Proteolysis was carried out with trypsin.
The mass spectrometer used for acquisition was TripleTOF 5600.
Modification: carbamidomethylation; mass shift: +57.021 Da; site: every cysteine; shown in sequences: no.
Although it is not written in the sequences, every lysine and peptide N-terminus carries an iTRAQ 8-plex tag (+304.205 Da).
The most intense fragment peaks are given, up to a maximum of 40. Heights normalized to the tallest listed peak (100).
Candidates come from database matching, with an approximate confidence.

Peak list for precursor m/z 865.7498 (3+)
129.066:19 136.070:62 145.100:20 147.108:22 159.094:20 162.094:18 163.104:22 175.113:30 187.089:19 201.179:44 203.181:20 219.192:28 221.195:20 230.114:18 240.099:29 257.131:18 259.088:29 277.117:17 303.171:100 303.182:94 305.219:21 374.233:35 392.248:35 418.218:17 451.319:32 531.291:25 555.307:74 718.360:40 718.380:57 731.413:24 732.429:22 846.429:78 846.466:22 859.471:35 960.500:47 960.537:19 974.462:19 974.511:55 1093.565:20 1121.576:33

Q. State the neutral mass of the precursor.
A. 2594.228 Da, which is the difference m/z − 1.00728 multiplied by 3.

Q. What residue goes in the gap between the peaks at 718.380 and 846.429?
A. The observed gap, 128.049, agrees with the residue mass of glutamine (Q), 128.059.

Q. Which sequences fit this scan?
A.
1) SYYQQFEEQQTQSLIDQR (confidence 0.99)

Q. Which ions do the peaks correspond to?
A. y2 at 303.182, b1 at 392.248, y4 at 531.291, b2 at 555.307, b3 at 718.380, y6 at 731.413, b4 at 846.429, y7 at 859.471, y8 at 960.500, b5 at 974.511, a6 at 1093.565, b6 at 1121.576

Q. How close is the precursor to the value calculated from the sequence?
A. Error in ppm: -10.8 (calculated m/z 865.7591).